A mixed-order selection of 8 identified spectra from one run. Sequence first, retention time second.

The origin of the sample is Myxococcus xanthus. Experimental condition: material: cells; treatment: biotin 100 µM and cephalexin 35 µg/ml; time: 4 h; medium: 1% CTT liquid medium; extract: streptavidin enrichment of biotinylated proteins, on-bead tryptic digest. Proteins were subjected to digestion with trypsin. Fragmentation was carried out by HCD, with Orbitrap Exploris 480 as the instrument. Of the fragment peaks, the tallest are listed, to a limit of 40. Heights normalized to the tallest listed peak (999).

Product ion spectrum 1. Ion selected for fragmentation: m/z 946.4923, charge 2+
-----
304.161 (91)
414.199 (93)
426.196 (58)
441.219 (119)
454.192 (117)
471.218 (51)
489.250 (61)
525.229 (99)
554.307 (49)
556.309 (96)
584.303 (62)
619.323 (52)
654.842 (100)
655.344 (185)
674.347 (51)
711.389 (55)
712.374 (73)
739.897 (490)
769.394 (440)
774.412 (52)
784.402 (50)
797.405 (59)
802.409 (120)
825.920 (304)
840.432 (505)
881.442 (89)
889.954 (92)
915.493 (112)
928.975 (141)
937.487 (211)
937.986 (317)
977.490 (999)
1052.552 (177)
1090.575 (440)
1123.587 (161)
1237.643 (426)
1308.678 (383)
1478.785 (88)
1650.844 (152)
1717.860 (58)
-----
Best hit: LQGDGLAFIHAGGTLHER
Reliability: 99%
Assigned peaks: y2 (304.161) | y3 (441.219) | y4 (554.307) | y6 (712.374) | y7 (769.394) | y8 (840.432) | y9 (977.490) | y9++ (489.250) | y10 (1090.575) | y12 (1308.678) | y12++ (654.842) | y13++ (711.389) | y14 (1478.785) | y14++ (739.897) | y15++ (797.405) | y16 (1650.844) | y16++ (825.920) | y17++ (889.954) | b4 (414.199) | b5 (471.218) | b6 (584.303) | b7 (655.344) | b8 (802.409) | b9 (915.493) | b10 (1052.552) | b11 (1123.587) | b13 (1237.643) | b13++ (619.323) | b17 (1717.860) | y17-NH3++ (881.442) | b5-NH3 (454.192) | b8-H2O (784.402) | a6 (556.309) | a8 (774.412) | precursor-H2O++ (937.487) | precursor-NH3++ (937.986)
Retention time: 24.6 min

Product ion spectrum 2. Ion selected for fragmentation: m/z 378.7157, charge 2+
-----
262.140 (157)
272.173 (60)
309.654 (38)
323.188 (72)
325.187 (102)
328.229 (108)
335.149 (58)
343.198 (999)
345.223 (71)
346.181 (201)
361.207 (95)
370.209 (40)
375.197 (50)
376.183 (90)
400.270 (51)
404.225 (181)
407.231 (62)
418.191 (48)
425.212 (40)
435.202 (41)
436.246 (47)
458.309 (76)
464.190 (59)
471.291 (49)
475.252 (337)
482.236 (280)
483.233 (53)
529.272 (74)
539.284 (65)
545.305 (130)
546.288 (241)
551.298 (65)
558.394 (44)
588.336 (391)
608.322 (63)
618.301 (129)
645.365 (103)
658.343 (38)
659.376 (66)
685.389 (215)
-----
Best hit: APINVDK
Reliability: 98%
Assigned peaks: y2 (262.140) | y3 (361.207) | y4 (475.252) | y5 (588.336) | y6 (685.389) | y6++ (343.198) | internal PIN (325.187) | internal PINVD (539.284)
Retention time: 10.9 min

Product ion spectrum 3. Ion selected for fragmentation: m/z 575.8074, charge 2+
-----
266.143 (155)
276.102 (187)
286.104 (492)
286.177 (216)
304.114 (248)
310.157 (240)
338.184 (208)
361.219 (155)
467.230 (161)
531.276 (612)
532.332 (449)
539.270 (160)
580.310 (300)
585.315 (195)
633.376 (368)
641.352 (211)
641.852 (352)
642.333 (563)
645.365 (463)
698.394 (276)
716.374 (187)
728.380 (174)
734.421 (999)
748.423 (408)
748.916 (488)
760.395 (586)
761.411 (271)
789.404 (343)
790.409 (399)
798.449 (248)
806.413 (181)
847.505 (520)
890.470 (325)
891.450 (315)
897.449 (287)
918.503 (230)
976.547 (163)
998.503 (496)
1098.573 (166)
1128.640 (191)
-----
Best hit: SSELTTPFLR
Reliability: 99%
Assigned peaks: y5 (633.376) | y6 (734.421) | y7 (847.505) | y8 (976.547) | b3 (304.114) | b3-H2O (286.104)
Likely interfering peptide: KVTLALVTHDAGGLTAR (3+, m/z 575.00): y7 (645.365) | y8 (760.395) | y9 (897.449) | y10 (998.503)
Retention time: 24.1 min

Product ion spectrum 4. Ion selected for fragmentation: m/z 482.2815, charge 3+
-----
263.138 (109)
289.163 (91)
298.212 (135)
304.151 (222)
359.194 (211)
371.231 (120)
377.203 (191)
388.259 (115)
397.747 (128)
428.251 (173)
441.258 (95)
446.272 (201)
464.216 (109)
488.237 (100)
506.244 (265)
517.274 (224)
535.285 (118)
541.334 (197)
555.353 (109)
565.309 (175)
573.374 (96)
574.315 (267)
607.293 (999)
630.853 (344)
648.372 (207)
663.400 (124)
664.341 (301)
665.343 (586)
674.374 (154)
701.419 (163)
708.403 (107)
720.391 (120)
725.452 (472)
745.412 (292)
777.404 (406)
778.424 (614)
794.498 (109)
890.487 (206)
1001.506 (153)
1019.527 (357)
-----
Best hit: ALIKELGLTEETK
Reliability: 99%
Assigned peaks: y3 (377.203) | y4 (506.244) | y5 (607.293) | y5++ (304.151) | y6 (720.391) | y7 (777.404) | y8 (890.487) | y9 (1019.527) | y10++ (574.315) | y11++ (630.853) | b3 (298.212) | b5 (555.353) | b7 (725.452) | y3-H2O (359.194) | y4-H2O (488.237) | y9-H2O (1001.506) | y10-H2O++ (565.309) | internal IKE (371.231) | internal KELG (428.251)
Retention time: 22.8 min

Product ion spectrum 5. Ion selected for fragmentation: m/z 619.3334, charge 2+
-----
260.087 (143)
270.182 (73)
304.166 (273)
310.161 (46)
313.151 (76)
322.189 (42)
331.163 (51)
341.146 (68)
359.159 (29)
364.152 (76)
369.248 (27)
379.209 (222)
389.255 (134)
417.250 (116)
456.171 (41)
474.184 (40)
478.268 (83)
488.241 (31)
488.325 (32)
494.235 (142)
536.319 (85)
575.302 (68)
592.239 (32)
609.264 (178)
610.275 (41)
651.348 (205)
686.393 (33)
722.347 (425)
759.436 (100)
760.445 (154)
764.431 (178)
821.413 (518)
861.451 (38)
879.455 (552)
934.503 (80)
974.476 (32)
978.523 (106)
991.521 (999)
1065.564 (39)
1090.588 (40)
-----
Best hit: FVGLVIDDGFR
Reliability: 99%
Assigned peaks: y2 (322.189) | y3 (379.209) | y4 (494.235) | y5 (609.264) | y6 (722.347) | y7 (821.413) | y8 (934.503) | y9 (991.521) | y10 (1090.588) | b3 (304.166) | b4 (417.250) | y5-NH3 (592.239) | a4 (389.255) | internal VGL (270.182) | internal VGLV (369.248)
Retention time: 30.3 min

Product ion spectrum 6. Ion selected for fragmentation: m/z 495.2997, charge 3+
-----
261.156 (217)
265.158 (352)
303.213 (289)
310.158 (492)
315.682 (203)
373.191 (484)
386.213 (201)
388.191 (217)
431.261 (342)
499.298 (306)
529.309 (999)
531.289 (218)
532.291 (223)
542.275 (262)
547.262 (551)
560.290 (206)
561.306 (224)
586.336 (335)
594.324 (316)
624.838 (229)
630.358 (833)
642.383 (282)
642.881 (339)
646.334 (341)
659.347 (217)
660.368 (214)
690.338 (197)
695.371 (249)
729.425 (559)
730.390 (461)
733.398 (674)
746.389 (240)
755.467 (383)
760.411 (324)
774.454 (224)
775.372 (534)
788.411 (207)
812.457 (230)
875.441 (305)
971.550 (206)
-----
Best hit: AKLTVEIVTPEKR
Reliability: 99%
Assigned peaks: y2 (303.213) | y4 (529.309) | y4++ (265.158) | y5 (630.358) | y5++ (315.682) | y6 (729.425) | y8 (971.550) | y10++ (586.336) | y11++ (642.881) | b6 (642.383) | b7 (755.467)
Retention time: 18.5 min

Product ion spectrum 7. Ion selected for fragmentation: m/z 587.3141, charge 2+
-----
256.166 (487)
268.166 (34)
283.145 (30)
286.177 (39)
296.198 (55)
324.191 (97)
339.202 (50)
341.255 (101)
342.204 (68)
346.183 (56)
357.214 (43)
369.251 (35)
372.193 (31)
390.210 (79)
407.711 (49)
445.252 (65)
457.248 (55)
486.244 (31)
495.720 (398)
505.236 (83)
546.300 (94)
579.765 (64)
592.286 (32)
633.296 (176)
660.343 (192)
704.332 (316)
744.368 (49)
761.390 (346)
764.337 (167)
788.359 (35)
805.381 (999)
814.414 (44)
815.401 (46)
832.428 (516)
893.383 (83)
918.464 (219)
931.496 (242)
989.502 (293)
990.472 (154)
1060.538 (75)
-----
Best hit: ELVATNTVNGR
Reliability: 99%
Assigned peaks: y3 (346.183) | y4 (445.252) | y5 (546.300) | y6 (660.343) | y7 (761.390) | y8 (832.428) | y9 (931.496) | b3 (342.204) | y7-NH3 (744.368) | y7-H2O++ (372.193) | y8-H2O (814.414) | y8-NH3 (815.401) | y8-H2O++ (407.711) | y9-H2O++ (457.248) | b3-H2O (324.191)
Retention time: 12.2 min

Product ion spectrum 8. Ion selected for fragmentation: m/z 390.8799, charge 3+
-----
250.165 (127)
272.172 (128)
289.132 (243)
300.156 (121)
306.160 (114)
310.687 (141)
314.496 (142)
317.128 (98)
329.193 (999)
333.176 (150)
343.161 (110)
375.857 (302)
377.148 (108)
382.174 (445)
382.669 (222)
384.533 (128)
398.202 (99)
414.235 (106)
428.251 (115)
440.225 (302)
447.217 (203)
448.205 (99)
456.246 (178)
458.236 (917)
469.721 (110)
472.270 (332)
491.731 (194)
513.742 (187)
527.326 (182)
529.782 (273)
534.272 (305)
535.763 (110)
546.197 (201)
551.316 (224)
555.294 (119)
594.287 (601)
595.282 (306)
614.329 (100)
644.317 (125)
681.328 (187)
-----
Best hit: VKGELWEGPR
Reliability: 99%
Assigned peaks: y2 (272.172) | y3 (329.193) | y4 (458.236) | y5 (644.317) | b4 (414.235) | y4-H2O (440.225) | internal GEL (300.156) | internal KGEL (428.251)
Retention time: 17.5 min